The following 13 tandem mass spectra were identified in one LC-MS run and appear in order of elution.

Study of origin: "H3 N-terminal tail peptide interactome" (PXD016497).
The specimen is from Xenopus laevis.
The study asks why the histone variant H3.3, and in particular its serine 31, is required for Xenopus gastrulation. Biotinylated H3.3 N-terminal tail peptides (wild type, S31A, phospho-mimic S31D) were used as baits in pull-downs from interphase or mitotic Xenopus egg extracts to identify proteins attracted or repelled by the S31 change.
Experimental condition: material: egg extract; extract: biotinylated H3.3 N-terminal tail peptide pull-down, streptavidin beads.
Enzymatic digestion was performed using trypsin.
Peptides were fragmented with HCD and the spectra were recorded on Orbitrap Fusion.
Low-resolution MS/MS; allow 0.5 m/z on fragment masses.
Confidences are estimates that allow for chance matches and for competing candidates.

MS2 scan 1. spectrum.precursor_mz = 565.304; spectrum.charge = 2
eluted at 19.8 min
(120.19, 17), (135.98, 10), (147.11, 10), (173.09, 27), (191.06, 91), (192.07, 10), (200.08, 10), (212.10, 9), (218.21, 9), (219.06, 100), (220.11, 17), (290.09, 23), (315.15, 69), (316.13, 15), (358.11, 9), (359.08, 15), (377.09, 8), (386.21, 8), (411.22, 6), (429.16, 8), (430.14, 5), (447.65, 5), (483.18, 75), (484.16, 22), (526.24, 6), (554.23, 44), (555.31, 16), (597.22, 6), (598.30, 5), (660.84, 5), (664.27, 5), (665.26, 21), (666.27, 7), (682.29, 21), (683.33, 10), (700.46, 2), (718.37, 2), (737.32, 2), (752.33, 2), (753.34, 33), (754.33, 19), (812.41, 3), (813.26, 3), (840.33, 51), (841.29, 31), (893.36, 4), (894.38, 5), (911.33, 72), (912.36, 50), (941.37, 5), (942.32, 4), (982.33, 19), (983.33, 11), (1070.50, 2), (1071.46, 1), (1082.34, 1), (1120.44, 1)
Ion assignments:
147.11 → y1
218.21 → y2
315.15 → y3
386.21 → y4
483.18 → y5
554.23 → y6
682.29 → y7
753.34 → y8
840.33 → y9
911.33 → y10
982.33 → y11
219.06 → b2
290.09 → b3
377.09 → b4
200.08 → y2-H2O
664.27 → y7-H2O
665.26 → y7-NH3
893.36 → y10-H2O
359.08 → b4-H2O
191.06 → a2
484.16 → y5 13C
555.31 → y6 13C
666.27 → y7-NH3 13C
683.33 → y7 13C
754.33 → y8 13C
841.29 → y9 13C
Rank 1: FAASAQAPAPAK
Assignment confidence: very high, 99%
Mods: none | Order taken from the database: none

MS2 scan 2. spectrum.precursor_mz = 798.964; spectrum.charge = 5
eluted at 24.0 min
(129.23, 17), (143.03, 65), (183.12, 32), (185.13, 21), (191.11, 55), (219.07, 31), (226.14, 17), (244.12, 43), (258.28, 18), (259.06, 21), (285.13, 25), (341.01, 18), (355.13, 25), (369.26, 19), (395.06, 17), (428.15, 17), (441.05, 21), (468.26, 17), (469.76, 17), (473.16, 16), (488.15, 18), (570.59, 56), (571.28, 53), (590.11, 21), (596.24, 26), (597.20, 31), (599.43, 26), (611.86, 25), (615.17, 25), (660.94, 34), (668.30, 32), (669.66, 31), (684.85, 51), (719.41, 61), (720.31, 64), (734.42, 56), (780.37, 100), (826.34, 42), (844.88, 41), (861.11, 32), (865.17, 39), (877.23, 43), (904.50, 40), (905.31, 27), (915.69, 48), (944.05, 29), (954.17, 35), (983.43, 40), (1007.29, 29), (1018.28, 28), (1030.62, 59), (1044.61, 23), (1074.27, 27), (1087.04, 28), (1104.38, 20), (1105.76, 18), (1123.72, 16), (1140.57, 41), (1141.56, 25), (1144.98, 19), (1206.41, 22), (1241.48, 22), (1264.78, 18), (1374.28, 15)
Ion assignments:
244.12 → y2
915.69 → y8
1140.57 → y11
1018.28 → y19^2+
954.17 → y26^3+
1030.62 → y29^3+
219.07 → b2
1044.61 → b10
226.14 → y2-H2O
355.13 → y3-NH3
191.11 → a2
488.15 → a5
983.43 → y27^3+ or b27^3+
1141.56 → y11 13C
Rank 1: SMSPIQEEAASDDTEEVHTHENDPSNPGATEQGKKPK
Assignment confidence: high, 90%
Mods: none | Order taken from the database: S1-M2, S3-E8, D12-H18, T19-N26, P27-A29, T30-K35, P36-K37

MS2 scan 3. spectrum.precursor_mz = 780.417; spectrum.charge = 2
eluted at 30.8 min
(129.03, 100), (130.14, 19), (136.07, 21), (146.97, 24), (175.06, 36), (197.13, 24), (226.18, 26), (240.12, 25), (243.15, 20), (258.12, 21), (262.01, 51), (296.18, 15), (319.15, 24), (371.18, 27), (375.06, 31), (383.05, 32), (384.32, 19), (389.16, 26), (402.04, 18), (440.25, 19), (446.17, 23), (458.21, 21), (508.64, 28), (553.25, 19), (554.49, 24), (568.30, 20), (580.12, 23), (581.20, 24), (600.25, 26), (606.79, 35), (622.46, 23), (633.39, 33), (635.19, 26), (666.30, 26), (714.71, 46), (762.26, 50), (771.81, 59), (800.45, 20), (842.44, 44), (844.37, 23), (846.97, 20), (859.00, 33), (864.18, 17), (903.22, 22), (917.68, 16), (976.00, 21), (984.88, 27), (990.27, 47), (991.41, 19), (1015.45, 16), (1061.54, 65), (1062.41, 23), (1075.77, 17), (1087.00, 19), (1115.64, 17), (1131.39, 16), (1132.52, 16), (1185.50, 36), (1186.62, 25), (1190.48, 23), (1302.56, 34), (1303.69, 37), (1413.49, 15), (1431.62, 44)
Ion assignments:
146.97 → y1
262.01 → y2
375.06 → y3
446.17 → y4
903.22 → y9
990.27 → y10
1061.54 → y11
1302.56 → y13
1431.62 → y14
258.12 → b2
371.18 → b3
1185.50 → b12
1413.49 → b14
129.03 → y1-H2O
240.12 → b2-H2O
553.25 → b5-NH3
991.41 → y10 13C
1062.41 → y11 13C
1186.62 → b12 13C
Rank 1: KELQASGLTGEALDK
Assignment confidence: very high, 99%
Mods: none | Order taken from the database: G7-E11

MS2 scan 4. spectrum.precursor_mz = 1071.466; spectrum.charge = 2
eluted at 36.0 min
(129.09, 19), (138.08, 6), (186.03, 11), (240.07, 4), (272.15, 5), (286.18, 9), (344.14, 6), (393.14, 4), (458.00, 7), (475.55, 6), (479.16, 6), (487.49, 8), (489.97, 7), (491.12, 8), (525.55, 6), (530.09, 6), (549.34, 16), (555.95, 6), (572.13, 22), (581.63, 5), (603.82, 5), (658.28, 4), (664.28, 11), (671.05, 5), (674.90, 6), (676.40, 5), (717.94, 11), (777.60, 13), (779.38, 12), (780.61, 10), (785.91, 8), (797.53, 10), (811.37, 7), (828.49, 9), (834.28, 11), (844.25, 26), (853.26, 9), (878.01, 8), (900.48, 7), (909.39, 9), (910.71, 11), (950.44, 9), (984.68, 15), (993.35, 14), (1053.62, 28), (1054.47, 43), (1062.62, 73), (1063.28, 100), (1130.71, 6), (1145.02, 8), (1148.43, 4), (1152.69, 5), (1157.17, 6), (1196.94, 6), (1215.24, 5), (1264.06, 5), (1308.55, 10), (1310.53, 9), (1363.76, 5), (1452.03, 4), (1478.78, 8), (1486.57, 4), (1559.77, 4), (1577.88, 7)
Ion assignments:
549.34 → y5
664.28 → y6
779.38 → y7
1308.55 → y12
785.91 → y14^2+
186.03 → b3
572.13 → b6
834.28 → b8
797.53 → b15^2+
272.15 → y3-NH3
950.44 → a10
1062.62 → parent-H2O^2+
1063.28 → parent-NH3^2+
Rank 1: GGARDDFDSGNRDDDFLGGR
Assignment confidence: high, 90%
Mods: none | Order taken from the database: G1-A3, R4-D6, F7-D8, S9-D13, F16-R20

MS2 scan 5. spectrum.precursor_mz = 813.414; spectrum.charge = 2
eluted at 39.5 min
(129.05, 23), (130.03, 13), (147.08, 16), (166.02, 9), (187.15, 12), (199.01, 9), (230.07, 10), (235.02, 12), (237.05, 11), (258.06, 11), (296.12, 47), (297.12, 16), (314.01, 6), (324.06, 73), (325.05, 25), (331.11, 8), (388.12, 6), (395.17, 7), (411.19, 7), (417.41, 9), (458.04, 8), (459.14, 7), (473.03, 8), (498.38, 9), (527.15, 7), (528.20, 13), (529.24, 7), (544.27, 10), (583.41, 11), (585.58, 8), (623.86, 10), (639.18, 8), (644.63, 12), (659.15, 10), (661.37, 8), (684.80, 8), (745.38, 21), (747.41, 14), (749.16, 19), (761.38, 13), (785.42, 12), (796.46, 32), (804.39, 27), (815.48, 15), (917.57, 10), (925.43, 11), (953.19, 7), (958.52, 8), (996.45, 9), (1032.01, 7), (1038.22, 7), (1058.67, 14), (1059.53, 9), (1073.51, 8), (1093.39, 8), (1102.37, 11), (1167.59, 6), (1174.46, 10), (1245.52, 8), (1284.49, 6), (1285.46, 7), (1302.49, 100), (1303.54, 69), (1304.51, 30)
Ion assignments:
147.08 → y1
544.27 → y5
659.15 → y6
473.03 → y9^2+
1058.67 → y10
1302.49 → y12
324.06 → b2
129.05 → y1-H2O
527.15 → y5-NH3
1284.49 → y12-H2O
1285.46 → y12-NH3
296.12 → a2
804.39 → parent-H2O^2+
1059.53 → y10 13C
1303.54 → y12 13C
Rank 1: HWPFNVVSDSGRPK
Assignment confidence: very high, 98%
Mods: none | Order taken from the database: H1-W2, P3-F4, V6-S8, S10-P13

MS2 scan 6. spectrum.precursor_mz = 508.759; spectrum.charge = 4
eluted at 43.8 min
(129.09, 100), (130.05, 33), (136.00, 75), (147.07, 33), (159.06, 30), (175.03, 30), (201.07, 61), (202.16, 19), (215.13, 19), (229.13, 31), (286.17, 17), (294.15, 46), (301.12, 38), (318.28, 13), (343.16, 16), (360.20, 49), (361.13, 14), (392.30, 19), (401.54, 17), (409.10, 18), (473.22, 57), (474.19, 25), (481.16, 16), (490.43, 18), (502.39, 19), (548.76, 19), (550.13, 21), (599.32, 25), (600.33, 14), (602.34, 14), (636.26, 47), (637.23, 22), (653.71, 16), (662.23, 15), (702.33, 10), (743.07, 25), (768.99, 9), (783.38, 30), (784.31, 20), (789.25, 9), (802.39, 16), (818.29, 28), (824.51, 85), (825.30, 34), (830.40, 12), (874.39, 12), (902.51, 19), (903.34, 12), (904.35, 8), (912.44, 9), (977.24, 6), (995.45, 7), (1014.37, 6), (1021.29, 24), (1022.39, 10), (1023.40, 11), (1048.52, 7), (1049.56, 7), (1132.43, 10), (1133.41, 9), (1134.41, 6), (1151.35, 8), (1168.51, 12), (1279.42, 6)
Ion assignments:
175.03 → y1
360.20 → y3
473.22 → y4
636.26 → y5
783.38 → y6
392.30 → y6^2+
912.44 → y7
743.07 → y12^2+
824.51 → y13^2+
550.13 → y13^3+
874.39 → y14^2+
902.51 → y15^2+
229.13 → b2
343.16 → y3-NH3
995.45 → y8-H2O
201.07 → a2
286.17 → b3 or y2-NH3
136.00 → imm. Y
361.13 → y3 13C
474.19 → y4 13C
637.23 → y5 13C
Rank 1: VEGVYARDETEFYLGKR
Assignment confidence: very high, 99%
Mods: none | Order taken from the database: V1-E2, A6-T10, G15-K16

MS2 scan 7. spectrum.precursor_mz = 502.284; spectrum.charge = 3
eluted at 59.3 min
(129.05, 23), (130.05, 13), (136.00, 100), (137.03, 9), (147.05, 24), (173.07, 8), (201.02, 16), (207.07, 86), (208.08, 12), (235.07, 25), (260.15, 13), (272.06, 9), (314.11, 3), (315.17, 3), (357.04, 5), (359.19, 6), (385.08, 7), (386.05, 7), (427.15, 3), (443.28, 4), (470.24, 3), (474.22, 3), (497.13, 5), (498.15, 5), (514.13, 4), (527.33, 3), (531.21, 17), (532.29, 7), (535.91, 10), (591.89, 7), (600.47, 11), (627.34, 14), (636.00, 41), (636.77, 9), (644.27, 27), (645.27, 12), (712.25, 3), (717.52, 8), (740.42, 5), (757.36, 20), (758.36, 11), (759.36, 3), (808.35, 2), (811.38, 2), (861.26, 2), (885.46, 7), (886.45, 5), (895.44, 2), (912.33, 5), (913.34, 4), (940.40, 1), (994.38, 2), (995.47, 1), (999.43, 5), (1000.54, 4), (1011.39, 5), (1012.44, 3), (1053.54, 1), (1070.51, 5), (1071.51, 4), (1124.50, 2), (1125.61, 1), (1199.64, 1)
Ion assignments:
147.05 → y1
260.15 → y2
359.19 → y3
474.22 → y4
531.21 → y5
644.27 → y6
757.36 → y7
885.46 → y8
443.28 → y8^2+
999.43 → y9
1070.51 → y10
535.91 → y10^2+
1199.64 → y11
600.47 → y11^2+
636.00 → y12^2+
717.52 → y13^2+
235.07 → b2
861.26 → b8
129.05 → y1-H2O
514.13 → y5-NH3
740.42 → y7-NH3
207.07 → a2
136.00 → imm. Y
532.29 → y5 13C
645.27 → y6 13C
758.36 → y7 13C
886.45 → y8 13C
1000.54 → y9 13C
1071.51 → y10 13C
Rank 1: AYAEANKILGDVIK
Assignment confidence: very high, 99%
Mods: none | Order taken from the database: none

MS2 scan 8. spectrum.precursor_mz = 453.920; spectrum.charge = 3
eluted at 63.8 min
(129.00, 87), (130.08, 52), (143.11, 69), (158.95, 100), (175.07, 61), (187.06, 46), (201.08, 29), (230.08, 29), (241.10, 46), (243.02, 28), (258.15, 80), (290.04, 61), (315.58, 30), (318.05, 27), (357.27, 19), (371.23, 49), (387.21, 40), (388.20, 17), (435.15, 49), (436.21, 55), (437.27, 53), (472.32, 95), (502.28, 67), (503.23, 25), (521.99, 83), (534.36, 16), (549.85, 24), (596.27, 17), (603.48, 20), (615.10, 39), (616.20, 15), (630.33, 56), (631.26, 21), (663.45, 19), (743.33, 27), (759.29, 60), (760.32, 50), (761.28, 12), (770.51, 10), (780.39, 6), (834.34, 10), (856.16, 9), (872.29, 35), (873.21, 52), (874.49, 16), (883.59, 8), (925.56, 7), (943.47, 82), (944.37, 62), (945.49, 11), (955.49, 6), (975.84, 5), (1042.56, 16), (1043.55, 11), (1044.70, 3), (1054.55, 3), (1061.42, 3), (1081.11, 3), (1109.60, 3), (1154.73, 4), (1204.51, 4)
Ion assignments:
175.07 → y1
387.21 → y3
502.28 → y4
630.33 → y5
759.29 → y6
943.47 → y8
472.32 → y8^2+
1042.56 → y9
521.99 → y9^2+
615.10 → y10^2+
318.05 → b2
925.56 → y8-H2O
955.49 → b8-H2O
1054.55 → b9-H2O
290.04 → a2
315.58 → y5^2+ or y8^3+
158.95 → imm. W
503.23 → y4 13C
631.26 → y5 13C
944.37 → y8 13C
1043.55 → y9 13C
Rank 1: MWVALEKDVLR
Assignment confidence: very high, 99%
Mods: none | Order taken from the database: A4-L5, V9-L10

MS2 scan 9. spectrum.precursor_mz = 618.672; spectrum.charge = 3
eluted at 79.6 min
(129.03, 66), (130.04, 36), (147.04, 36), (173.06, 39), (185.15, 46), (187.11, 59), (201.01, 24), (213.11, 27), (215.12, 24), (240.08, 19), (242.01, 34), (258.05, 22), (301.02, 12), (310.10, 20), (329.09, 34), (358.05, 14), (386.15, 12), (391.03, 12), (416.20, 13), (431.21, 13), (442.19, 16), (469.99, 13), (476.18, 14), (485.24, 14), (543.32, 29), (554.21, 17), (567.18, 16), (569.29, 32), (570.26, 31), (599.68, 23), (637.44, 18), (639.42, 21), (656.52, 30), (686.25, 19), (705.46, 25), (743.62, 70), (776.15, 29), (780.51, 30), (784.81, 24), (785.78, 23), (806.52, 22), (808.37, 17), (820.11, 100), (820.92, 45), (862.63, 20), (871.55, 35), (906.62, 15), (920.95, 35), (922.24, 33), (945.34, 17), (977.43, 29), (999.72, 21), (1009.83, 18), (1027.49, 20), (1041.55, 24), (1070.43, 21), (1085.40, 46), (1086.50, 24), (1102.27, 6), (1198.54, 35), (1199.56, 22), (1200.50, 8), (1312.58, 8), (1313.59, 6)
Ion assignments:
147.04 → y1
310.10 → y2
567.18 → y4
808.37 → y6
922.24 → y7
1085.40 → y8
1198.54 → y9
599.68 → y9^2+
656.52 → y10^2+
784.81 → y12^2+
820.11 → y13^2+
215.12 → b2
129.03 → y1-H2O
187.11 → a2
258.05 → a3
543.32 → y8^2+ or b5
1086.50 → y8 13C
1199.56 → y9 13C
Rank 1: LTAEQILYNIKQEYK
Assignment confidence: very high, 99%
Mods: none | Order taken from the database: L1-T2, E4-Q5, I10-K11, Q12-E13

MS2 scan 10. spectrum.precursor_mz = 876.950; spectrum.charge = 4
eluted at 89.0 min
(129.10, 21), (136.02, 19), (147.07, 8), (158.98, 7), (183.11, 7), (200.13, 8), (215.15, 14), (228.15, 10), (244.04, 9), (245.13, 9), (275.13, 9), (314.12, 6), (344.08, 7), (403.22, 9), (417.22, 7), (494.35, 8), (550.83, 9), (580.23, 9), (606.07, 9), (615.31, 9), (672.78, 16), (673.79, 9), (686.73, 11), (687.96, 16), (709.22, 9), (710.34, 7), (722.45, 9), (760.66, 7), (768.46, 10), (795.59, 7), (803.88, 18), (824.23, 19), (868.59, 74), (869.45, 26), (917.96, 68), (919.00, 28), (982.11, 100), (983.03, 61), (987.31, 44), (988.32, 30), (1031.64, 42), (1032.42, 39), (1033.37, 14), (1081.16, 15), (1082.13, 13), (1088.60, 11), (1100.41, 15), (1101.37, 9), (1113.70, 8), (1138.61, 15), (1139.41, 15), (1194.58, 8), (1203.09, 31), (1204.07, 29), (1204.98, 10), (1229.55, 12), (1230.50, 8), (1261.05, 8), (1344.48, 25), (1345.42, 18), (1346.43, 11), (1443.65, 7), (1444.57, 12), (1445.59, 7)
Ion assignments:
147.07 → y1
275.13 → y2
417.22 → y4
580.23 → y5
709.22 → y6
824.23 → y7
987.31 → y8
494.35 → y8^2+
1100.41 → y9
550.83 → y9^2+
1229.55 → y10
615.31 → y10^2+
1344.48 → y11
672.78 → y11^2+
1443.65 → y12
686.73 → b14^2+
768.46 → b15^2+
803.88 → b16^2+
868.59 → b17^2+
917.96 → b18^2+
982.11 → b19^2+
1031.64 → b20^2+
687.96 → b20^3+
1081.16 → b21^2+
1138.61 → b22^2+
1203.09 → b23^2+
722.45 → b7 or y12^2+
136.02 → imm. Y
988.32 → y8 13C
1101.37 → y9 13C
1230.50 → y10 13C
1345.42 → y11 13C
Rank 1: RGLPQLGTLGAGNHYAEVQVVDEIYDEYAAKK
Assignment confidence: very high, 99%
Mods: none | Order taken from the database: R1-H14

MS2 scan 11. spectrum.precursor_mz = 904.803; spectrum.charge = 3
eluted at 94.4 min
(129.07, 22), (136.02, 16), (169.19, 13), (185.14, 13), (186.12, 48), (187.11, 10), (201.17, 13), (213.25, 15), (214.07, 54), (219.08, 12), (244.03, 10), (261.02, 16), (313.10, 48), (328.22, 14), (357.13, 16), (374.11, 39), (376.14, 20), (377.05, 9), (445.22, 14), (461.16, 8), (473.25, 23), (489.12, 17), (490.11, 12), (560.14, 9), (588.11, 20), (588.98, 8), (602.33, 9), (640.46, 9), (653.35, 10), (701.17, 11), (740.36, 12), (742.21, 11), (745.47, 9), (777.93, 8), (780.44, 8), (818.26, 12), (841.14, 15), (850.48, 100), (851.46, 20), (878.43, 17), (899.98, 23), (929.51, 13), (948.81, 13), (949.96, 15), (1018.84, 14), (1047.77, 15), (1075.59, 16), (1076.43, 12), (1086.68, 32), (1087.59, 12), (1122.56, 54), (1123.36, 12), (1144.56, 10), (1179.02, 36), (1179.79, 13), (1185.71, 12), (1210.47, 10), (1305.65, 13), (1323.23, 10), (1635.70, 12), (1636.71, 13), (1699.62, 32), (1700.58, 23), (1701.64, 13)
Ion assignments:
740.36 → y6
1144.56 → y10
1699.62 → y17
850.48 → y17^2+
899.98 → y18^2+
1086.68 → y21^2+
214.07 → b2
313.10 → b3
129.07 → y1-H2O
473.25 → y4-NH3
186.12 → a2
136.02 → imm. Y
1700.58 → y17 13C
Rank 1: NVVIDPYLVPGGGASEM[+15.9949]SVAHILTEK
Assignment confidence: high, 90%
Mods: oxidation on M17 | Order taken from the database: N1-V2, I4-D5, P6-L8, P10-E16, M17-A20, H21-K26

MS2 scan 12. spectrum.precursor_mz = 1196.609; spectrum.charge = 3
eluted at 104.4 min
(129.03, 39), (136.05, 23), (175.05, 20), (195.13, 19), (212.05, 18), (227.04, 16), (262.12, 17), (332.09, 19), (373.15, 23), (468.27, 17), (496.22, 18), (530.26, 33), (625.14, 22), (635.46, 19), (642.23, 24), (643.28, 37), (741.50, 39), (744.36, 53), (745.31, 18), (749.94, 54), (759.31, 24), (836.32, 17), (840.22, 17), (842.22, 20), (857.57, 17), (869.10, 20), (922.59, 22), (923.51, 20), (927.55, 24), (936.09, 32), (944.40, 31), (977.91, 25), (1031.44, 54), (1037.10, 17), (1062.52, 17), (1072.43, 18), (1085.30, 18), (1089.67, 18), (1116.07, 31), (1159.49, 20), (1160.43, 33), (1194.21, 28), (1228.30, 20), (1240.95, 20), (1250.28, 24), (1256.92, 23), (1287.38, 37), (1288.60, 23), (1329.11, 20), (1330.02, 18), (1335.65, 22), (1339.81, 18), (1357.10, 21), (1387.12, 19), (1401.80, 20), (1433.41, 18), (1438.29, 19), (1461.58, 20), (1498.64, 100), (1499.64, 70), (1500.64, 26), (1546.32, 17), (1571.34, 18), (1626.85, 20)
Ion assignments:
175.05 → y1
530.26 → y4
643.28 → y5
744.36 → y6
857.57 → y7
944.40 → y8
1031.44 → y9
1159.49 → y10
1287.38 → y11
1498.64 → y13
749.94 → y13^2+
1626.85 → y14
936.09 → y16^2+
759.31 → b7
642.23 → b6-H2O
842.22 → b8-H2O
1357.10 → b26-H2O^2+
1401.80 → y12 or b14
745.31 → y6 13C
1499.64 → y13 13C
Rank 1: TSNPFLVTGTPNATTTNPFQPNQQSSLTLNQLR
Assignment confidence: high, 90%
Mods: none | Order taken from the database: T1-V7, T8-N17, P18-F19, P21-N22, N30-L32

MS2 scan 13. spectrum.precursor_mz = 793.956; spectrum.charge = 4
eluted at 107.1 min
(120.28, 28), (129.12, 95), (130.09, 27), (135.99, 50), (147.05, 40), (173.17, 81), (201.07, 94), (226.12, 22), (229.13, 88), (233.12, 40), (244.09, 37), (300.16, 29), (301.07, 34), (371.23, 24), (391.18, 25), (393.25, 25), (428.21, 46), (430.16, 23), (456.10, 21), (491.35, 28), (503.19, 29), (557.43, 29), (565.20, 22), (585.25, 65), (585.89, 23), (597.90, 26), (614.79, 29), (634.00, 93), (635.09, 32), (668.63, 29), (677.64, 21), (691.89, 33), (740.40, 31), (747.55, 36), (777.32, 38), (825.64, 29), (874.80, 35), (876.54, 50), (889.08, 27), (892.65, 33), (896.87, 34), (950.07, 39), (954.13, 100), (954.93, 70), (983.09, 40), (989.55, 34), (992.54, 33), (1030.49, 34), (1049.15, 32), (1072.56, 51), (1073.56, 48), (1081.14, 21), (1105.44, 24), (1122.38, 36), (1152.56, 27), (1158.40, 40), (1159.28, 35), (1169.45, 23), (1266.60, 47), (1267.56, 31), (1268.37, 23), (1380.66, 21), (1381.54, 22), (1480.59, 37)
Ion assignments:
147.05 → y1
565.20 → y5
777.32 → y7
876.54 → y8
1072.56 → y10
1169.45 → y11
585.25 → y11^2+
1266.60 → y12
634.00 → y12^2+
896.87 → y17^2+
892.65 → y25^3+
229.13 → b2
300.16 → b3
597.90 → b11^2+
1380.66 → b13
740.40 → b14^2+
954.13 → b18^2+
129.12 → y1-H2O
201.07 → a2
371.23 → a4
1267.56 → y12 13C
1381.54 → b13 13C
Rank 1: VEAVVTRPDQVSVVKDLAPPPVVVLSLSMK
Assignment confidence: high, 90%
Mods: none | Order taken from the database: V1-E2, T6-V11, S12-V13, K15-A18, P21-V22, V24-L25, S26-M29